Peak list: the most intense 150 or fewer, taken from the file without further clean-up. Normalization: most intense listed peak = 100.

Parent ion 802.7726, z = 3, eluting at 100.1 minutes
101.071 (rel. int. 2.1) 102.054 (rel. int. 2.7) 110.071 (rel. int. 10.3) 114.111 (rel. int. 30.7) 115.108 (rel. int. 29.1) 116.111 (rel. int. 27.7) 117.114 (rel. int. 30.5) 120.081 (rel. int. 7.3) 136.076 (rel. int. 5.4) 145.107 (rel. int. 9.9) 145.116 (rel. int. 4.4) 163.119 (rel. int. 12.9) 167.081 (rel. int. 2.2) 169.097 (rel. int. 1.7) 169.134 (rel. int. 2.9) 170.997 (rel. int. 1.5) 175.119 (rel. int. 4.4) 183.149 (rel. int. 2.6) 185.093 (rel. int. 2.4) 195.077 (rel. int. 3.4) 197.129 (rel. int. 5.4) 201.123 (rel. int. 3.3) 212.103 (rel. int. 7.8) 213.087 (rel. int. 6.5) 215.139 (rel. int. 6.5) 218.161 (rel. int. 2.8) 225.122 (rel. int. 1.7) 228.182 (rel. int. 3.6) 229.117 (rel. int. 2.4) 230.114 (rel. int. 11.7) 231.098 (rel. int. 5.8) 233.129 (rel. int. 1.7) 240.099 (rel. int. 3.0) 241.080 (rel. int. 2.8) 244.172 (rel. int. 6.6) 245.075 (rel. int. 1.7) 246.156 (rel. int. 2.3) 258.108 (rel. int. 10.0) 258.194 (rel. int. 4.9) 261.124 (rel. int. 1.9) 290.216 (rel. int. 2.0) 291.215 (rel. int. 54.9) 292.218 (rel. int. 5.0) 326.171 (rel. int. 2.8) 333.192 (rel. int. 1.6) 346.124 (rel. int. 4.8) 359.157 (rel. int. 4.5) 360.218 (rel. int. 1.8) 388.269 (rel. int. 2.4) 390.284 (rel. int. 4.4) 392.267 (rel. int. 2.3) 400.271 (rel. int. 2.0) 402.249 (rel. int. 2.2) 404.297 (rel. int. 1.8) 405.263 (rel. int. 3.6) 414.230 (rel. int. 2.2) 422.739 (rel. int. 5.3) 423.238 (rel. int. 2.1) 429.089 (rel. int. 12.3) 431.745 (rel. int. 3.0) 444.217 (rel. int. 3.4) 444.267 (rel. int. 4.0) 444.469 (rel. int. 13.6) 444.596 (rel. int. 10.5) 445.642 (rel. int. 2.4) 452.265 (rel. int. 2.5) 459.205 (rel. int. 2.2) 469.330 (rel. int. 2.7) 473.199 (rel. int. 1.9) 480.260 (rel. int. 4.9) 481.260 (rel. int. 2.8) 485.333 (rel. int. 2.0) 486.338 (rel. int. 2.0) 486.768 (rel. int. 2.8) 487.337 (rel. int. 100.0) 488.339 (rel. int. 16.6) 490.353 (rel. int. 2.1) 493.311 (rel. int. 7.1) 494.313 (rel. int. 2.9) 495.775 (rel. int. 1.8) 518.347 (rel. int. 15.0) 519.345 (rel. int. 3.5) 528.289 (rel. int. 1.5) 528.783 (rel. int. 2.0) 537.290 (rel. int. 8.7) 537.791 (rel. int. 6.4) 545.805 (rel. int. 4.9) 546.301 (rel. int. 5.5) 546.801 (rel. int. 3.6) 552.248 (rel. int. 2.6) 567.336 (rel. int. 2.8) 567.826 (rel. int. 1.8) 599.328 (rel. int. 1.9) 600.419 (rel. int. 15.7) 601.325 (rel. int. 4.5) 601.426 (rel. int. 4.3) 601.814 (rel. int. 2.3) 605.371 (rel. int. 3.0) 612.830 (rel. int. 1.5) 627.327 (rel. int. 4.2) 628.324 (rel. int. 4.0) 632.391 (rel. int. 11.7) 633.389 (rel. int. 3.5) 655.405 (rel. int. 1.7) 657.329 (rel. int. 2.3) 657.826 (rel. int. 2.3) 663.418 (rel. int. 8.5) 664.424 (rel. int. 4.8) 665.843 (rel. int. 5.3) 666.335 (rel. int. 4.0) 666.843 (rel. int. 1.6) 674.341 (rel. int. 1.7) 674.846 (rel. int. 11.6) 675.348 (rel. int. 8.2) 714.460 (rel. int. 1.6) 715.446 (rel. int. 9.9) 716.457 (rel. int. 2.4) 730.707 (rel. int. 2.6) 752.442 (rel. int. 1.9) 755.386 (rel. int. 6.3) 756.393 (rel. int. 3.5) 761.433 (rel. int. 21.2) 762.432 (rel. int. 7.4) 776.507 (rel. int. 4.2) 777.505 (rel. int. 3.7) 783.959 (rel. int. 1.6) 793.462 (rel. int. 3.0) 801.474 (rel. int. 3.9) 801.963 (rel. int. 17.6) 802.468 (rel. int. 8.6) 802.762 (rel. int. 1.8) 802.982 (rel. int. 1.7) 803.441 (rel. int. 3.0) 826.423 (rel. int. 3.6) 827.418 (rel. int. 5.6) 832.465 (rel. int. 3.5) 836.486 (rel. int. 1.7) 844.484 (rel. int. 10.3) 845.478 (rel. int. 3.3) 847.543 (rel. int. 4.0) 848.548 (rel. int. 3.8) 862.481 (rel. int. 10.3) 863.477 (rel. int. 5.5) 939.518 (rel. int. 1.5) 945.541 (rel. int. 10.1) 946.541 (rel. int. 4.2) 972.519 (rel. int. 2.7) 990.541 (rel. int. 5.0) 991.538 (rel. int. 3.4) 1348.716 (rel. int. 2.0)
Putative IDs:
  (itraq4)-LFLNETQTQEITEDIPVK(itraq4) (near certain, 99%)
Modified residues: an iTRAQ 4-plex tag on the N-terminus and an iTRAQ 4-plex tag on K18
Molecular formula: C102[13C]6H176N24[15N]2O35
Theoretical neutral mass: 2405.2933 Da
Error: +1.1 ppm
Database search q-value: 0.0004
Protein match: Isoleucine--tRNA ligase, cytoplasmic (IARS1, P41252)
Location: 1227-1244
Taxon: Homo sapiens
Measured neutral mass: 2405.296 Da
Residues the ladder does not order: T8-I11
Interpreted peaks: Imm-Q = 101.071, Imm-E = 102.054, reporter = 114.111, reporter = 115.108, reporter = 116.111, reporter = 117.114, Imm-F = 120.081, int(PV-CO) = 169.134, int(PV) = 197.129, int(DI-CO) = 201.123, int(TQ-H2O) = 212.103, int(ET-H2O) = 213.087, int(IT) = 215.139, int(DI) = 229.117, int(TQ) = 230.114, int(ET) = 231.098, int(QE-H2O) = 240.099, y3 2+ = 244.172, int(ED) = 245.075, int(QE) = 258.108, b1 = 258.194, y1 = 291.215, y1 isotope = 292.218, int(DIP) = 326.171, int(TED) = 346.124, int(ETQ) = 359.157, y2 = 390.284, b2 = 405.263, y3-H2O = 469.330, int(NETQ) = 473.199, y3 = 487.337, y3 isotope = 488.339, a3 = 490.353, b3 = 518.347, b3 isotope = 519.345, y4 = 600.419, y4 isotope = 601.426, b4 = 632.391, b4 isotope = 633.389, y5 = 715.446, b5 = 761.433, b5 isotope = 762.432, y6 = 844.484, b6 = 862.481, b6 isotope = 863.477, y7 = 945.541, y7 isotope = 946.541, b7 = 990.541, b7 isotope = 991.538

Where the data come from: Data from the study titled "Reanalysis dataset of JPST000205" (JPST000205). Sample from Homo sapiens. Conditions of this sample: strain: HCT116; material: cells; health: colorectal cancer; itraq mix: metastatic clone (116, 117) vs non-metastatic parent clone (114, 115). The protease used was trypsin. MS instrument: LTQ Orbitrap Velos.